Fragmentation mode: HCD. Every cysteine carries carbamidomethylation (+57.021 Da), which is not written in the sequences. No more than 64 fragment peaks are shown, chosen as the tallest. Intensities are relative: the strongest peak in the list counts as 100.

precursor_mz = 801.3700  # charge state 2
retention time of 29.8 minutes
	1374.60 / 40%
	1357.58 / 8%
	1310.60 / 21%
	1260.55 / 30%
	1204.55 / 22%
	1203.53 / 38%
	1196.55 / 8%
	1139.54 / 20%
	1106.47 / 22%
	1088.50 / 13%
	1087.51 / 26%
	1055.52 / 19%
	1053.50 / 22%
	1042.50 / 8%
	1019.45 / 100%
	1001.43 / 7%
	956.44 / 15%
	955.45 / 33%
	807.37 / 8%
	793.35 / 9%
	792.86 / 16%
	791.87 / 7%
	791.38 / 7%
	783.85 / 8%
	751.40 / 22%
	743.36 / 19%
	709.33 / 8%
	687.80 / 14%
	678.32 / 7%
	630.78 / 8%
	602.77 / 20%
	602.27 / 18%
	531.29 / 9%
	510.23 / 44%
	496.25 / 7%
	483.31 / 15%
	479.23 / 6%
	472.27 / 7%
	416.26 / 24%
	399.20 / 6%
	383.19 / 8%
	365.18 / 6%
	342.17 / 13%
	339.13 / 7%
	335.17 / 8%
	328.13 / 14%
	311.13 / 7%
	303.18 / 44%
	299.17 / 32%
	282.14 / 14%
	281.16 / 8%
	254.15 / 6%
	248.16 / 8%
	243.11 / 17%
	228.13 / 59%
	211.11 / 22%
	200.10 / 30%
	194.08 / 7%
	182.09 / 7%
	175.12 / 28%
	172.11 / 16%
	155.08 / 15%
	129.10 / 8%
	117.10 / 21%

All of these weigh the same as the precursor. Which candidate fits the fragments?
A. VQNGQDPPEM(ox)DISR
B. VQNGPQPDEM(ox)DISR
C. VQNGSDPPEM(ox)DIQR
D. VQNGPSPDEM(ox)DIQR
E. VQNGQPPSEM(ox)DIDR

Best fit: D
Matches (b and y ions) = 10 for A, 12 for B, 15 for C, 19 for D and 10 for E.

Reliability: confident
Fragment assignments: int. GP 155.08, y1 175.12, b2-NH3 211.11, b2 228.13, int. QN 243.11, int. PSP 282.14, y2 303.18, b3 342.17, b4 399.20, y3 416.26, b5-NH3 479.23, b5 496.25, y8^2 510.23, y4 531.29, y10^2 602.27, y10^2+i 602.77, y11^2 630.78, y5 678.32, y12^2 687.80, precursor-NH3^2 792.86, y6 807.37, y8-CH4SO 955.45, y8 1019.45, y9 1106.47, y10-CH4SO 1139.54, y11-CH4SO 1196.55, y10 1203.53, y11 1260.55, y12-CH4SO 1310.60, y12-NH3 1357.58, y12 1374.60